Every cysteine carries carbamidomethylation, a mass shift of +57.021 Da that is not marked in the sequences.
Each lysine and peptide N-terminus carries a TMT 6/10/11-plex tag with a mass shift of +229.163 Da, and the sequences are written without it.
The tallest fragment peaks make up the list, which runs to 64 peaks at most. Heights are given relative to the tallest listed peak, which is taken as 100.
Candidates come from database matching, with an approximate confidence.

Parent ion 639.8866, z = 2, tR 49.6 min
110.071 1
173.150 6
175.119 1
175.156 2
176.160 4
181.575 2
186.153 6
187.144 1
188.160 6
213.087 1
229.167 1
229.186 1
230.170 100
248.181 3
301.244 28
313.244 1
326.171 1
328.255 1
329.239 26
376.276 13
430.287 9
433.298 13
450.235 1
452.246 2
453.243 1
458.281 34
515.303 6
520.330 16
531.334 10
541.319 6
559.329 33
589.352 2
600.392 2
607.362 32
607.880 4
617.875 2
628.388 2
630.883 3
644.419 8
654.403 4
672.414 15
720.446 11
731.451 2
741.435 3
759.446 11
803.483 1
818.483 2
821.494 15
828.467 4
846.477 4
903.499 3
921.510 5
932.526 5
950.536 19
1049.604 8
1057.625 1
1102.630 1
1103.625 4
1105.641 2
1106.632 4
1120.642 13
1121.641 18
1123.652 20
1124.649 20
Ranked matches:
1. VETISSGK (confidence 0.99)
Calculated monoisotopic mass: 1277.7597 Da | Backbone bonds with an ion: 7 of 7 | Source protein: G protein-regulated inducer of neurite outgrowth 1 (Gprin1, Q3UNH4) | Location: 194-201 | Organism: Mus musculus | Order not shown by the fragments: none
Identified fragments:
230.170 intact tag
301.244 a1
329.239 b1
376.276 y1
430.287 a2
433.298 y2
458.281 b2
520.330 y3
531.334 a3
541.319 b3-H2O
559.329 b3
589.352 y4-H2O
607.362 y4
630.883 p-H2O²⁺
644.419 a4
654.403 b4-H2O
672.414 b4
720.446 y5
731.451 a5
741.435 b5-H2O
759.446 b5
803.483 y6-H2O
818.483 a6
821.494 y6
828.467 b6-H2O
846.477 b6
903.499 b7
932.526 y7-H2O
950.536 y7

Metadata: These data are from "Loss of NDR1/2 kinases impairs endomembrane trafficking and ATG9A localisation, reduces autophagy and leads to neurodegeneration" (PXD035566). Source organism: Mus musculus. Recorded for this sample: strain: C57BL/6J background; material: hippocampus; time: postnatal day 20; extract: total proteome (phospho-enrichment flow-through), high-pH reversed-phase fraction; tmt mix: 5 control and 5 Ndr1/2 double knockout hippocampi; fraction: high-pH fraction 4. The proteins underwent trypsin digestion. Mass spectrometer: Orbitrap Eclipse. Fragmentation method: HCD.